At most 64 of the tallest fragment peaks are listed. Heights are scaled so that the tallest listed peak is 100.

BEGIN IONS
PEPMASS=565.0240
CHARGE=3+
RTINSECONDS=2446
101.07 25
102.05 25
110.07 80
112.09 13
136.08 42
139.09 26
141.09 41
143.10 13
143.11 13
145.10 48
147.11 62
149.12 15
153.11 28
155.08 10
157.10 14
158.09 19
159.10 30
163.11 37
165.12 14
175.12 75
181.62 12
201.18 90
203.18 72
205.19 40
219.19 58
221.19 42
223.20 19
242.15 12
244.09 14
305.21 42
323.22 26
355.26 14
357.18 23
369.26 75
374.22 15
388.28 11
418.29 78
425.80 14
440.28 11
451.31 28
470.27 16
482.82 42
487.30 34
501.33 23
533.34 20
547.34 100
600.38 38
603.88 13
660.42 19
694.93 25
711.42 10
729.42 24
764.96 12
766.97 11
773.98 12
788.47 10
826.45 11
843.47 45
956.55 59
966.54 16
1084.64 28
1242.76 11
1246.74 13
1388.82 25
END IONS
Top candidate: [iTRAQ8plex]-K[iTRAQ8plex]LNEILQAR [0.99]
Molecular formula: C61[13C]14H133N21[15N]2O20
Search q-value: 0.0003
Measured neutral mass: 1692.050 Da
Residues the ladder does not order: Q7-A8
Fragment assignments:
mz,ion
547.34,b4²⁺
175.12,y1
369.26,b1²⁺
956.55,y8
843.47,y7
482.82,b3²⁺
600.38,y5
487.30,y4
101.07,imm. Q
102.05,imm. E
729.42,y6
357.18,y3-NH3
158.09,y1-NH3
660.42,b6²⁺
470.27,y4-NH3
374.22,y3
425.80,b2²⁺
112.09,imm. R-NH3
603.88,b5²⁺
826.45,y7-NH3
711.42,y6-H2O

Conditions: The sample derives from Capra hircus. Sample details: strain: Anhui white goat; material: ovary; itraq mix: prepubertal and pubertal ovaries. Proteins were proteolysed with trypsin. The spectra were recorded on Q Exactive HF.